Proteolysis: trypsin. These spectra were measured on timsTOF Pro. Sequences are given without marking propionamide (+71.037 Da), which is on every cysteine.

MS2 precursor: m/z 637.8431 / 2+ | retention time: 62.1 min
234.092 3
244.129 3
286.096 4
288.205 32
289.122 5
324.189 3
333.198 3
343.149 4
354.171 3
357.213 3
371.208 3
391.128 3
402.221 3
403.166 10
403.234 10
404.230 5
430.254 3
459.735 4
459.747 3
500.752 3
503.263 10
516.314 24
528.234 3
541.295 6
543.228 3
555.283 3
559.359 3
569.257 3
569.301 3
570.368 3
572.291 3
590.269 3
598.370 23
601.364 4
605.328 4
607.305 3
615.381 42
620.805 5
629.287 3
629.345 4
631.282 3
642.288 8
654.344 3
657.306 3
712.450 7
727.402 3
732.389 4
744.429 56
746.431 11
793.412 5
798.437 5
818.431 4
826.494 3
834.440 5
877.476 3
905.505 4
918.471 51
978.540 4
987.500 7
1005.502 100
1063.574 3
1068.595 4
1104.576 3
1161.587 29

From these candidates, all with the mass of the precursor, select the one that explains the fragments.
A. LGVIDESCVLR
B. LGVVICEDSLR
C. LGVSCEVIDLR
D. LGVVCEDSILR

LGVSCEVIDLR, option C. b and y ions matched in the spectrum: 6 for A, 6 for B, 13 for C and 7 for D.

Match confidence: confident
Annotation:
1005.50 y_8
744.43 y_6
918.47 y_7
615.38 y_5
288.21 y_2
1161.59 y_10
516.31 y_4
403.17 int CEV
503.26 y_8++
403.23 y_3
642.29 b_6-H2O
987.50 b_9
459.74 y_7++
357.21 b_4
1104.58 y_9
244.13 int GVS
572.29 y_10-H2O++
727.40 y_6-NH3
391.13 int SCE